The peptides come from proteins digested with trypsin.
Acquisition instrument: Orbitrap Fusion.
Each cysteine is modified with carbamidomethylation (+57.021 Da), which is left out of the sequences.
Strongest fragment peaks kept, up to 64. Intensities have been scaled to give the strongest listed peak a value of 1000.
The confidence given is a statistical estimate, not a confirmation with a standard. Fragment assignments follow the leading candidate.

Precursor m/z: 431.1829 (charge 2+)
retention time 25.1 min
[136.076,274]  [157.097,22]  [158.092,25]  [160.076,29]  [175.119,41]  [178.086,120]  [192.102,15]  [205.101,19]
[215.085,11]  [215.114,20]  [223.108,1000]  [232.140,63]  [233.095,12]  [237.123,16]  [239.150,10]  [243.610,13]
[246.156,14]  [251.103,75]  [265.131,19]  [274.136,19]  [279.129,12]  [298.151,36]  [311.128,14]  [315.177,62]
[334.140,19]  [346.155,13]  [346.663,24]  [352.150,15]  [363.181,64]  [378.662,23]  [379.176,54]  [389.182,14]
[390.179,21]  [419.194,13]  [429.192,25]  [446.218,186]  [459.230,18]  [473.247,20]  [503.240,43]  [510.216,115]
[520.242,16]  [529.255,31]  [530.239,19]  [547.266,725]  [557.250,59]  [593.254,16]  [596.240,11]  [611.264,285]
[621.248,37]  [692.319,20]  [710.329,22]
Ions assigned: 175.119 = y(1) | 232.140 = y(2) | 363.181 = y(3) | 510.216 = y(4) | 611.264 = y(5) | 251.103 = b(2) | 352.150 = b(3) | 158.092 = y(1)-NH3 | 215.114 = y(2)-NH3 | 346.155 = y(3)-NH3 | 446.218 = y(4)-CH4SO | 547.266 = y(5)-CH4SO | 593.254 = y(5)-H2O | 710.329 = y(6)-CH4SO | 378.662 = y(6)-H2O^2 | 233.095 = b(2)-H2O | 334.140 = b(3)-H2O | 223.108 = a(2) | 136.076 = Imm-Y
Rank 1: SYTM[+15.9949]MGR
Confidence: probable
Other candidates: SYTMM[+15.9949]GR (outside chance)
Localization is not certain.
Elemental formula: C34H56N10O12S2 | Monoisotopic mass: 860.3521 Da | Precursor mass error: -0.9 ppm | Intensity explained: 78% | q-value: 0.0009 | Measured neutral mass: 860.351 Da